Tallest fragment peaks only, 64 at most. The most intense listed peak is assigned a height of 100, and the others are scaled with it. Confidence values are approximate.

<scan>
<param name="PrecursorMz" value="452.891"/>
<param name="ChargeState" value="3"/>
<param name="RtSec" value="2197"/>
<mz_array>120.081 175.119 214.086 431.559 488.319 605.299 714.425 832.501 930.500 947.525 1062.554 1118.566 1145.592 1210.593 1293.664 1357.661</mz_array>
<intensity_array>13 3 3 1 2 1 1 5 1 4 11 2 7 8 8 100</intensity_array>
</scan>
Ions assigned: 175.119 (y1 +R) | 488.319 (y4 +SII) | 832.501 (y7 +TSR) | 947.525 (y8 +D) | 1062.554 (y9 +D) | 605.299 (y10++ +M(+15.99)) | 714.425 (y6-NH3) | 930.500 (y8-NH3) | 1145.592 (y10-CH4SO) | 431.559 (parent-CH4SO+++) | 120.081 (immonium F)
Likeliest peptide: FM(+15.99)DDTSRSIIR
Match probability: 99%
Modified residues: oxidation on M2
Formula: C56H93N17O20S
Theoretical neutral mass: 1355.6503 Da
Intensity explained: 29%
Cleavages seen: 6 of 10
Protein match: Small ribosomal subunit protein eS28 (RPS28, P62857)
Organism: Homo sapiens

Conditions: The specimen is from Homo sapiens. Conditions of this sample: run type: fraction series; strain: SK-N-MC expressing HLA-A*02:01; material: cells; health: Ewing sarcoma; treatment: untreated; extract: HLA class I peptides (bb7.2 immunoprecipitation); fraction: 7. No protease digestion was performed before the peptides were measured. Mass spectrometer: Orbitrap Fusion.